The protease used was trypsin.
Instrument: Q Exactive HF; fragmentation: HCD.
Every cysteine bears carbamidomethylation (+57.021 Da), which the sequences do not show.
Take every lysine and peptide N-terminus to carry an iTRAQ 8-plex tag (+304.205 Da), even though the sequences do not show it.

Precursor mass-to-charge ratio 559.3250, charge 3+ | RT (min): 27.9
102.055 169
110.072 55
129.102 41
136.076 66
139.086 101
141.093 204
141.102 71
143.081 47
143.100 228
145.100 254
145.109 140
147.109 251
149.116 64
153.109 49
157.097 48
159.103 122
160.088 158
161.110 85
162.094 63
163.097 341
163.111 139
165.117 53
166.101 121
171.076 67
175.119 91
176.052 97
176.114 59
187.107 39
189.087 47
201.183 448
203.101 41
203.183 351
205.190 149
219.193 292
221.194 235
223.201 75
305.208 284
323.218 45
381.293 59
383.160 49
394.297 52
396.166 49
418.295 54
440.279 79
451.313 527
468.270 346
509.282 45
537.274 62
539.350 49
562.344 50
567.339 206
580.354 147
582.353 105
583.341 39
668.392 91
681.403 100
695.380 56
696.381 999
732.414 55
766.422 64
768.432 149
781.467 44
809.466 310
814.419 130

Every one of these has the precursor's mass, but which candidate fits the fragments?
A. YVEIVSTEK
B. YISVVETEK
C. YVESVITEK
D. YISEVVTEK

A: YVEIVSTEK.

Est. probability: 99%
Ions assigned:
mz,ion
451.313,y_1
580.354,y_2
681.403,y_3
768.432,y_4
468.270,b_1
567.339,b_2
696.381,b_3
809.466,b_4
562.344,y_2-H2O
440.279,a_1
539.350,a_2
668.392,a_3
781.467,a_4
102.055,immonium E
136.076,immonium Y
305.208,whole tag